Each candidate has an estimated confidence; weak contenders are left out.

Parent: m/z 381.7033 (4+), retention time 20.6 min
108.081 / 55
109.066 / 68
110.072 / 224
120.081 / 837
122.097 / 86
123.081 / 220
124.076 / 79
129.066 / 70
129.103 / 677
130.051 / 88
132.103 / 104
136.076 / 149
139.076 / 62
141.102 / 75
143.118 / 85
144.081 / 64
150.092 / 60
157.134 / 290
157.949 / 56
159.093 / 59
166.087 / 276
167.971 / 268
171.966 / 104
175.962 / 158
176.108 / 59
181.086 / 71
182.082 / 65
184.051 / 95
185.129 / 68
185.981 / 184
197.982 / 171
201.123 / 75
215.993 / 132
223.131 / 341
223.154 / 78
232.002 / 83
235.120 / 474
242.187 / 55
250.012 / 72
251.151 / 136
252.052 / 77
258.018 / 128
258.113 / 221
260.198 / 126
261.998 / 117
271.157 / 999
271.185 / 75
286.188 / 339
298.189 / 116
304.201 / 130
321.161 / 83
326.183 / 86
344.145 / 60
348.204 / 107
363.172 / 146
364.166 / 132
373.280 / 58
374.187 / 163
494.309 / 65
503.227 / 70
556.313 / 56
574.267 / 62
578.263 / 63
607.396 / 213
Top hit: KGGMEALDDPHIKL
Posterior probability: 90%
Modifications: none | Share of listed intensity explained: 12% | Bond coverage: 7 of 13 | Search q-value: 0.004 | Organism: Nitrospira moscoviensis | Precursor neutral mass: 1522.784 Da | Peptide ends: one end was not made by the enzyme
Explained peaks:
108.081 / 55 ?
109.066 / 68 ?
110.072 / 224 immonium H
120.081 / 837 ?
122.097 / 86 ?
123.081 / 220 ?
124.076 / 79 ?
129.066 / 70 ?
129.103 / 677 ?
130.051 / 88 ?
132.103 / 104 y1
136.076 / 149 ?
139.076 / 62 ?
141.102 / 75 ?
143.118 / 85 ?
144.081 / 64 ?
150.092 / 60 ?
157.134 / 290 ?
157.949 / 56 ?
159.093 / 59 ?
166.087 / 276 ?
167.971 / 268 ?
171.966 / 104 ?
175.962 / 158 ?
176.108 / 59 ?
181.086 / 71 ?
182.082 / 65 ?
184.051 / 95 ?
185.129 / 68 ?
185.981 / 184 ?
197.982 / 171 ?
201.123 / 75 ?
215.993 / 132 ?
223.131 / 341 ?
223.154 / 78 ?
232.002 / 83 ?
235.120 / 474 ?
242.187 / 55 y2-H2O
250.012 / 72 ?
251.151 / 136 ?
252.052 / 77 ?
258.018 / 128 ?
258.113 / 221 ?
260.198 / 126 y2
261.998 / 117 ?
271.157 / 999 ?
271.185 / 75 ?
286.188 / 339 ?
298.189 / 116 ?
304.201 / 130 y5²⁺
321.161 / 83 ?
326.183 / 86 ?
344.145 / 60 ?
348.204 / 107 ?
363.172 / 146 ?
364.166 / 132 ?
373.280 / 58 y3
374.187 / 163 b4
494.309 / 65 ?
503.227 / 70 b5
556.313 / 56 ?
574.267 / 62 b6
578.263 / 63 ?
607.396 / 213 y5

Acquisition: The specimen is from Nitrospira moscoviensis. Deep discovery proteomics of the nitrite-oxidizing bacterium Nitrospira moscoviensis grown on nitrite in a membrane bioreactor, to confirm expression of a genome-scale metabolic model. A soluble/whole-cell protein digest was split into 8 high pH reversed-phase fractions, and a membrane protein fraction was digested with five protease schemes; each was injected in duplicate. Sample conditions: strain: M-1; genome: NZ_CP011801.1; material: cells; medium: NOB mineral salts medium with nitrite; setting: membrane bioreactor, steady state; extract: membrane protein fraction (DDM solubilised). The peptides come from proteins digested with chymotrypsin. The mass spectrometer used for acquisition was Q Exactive.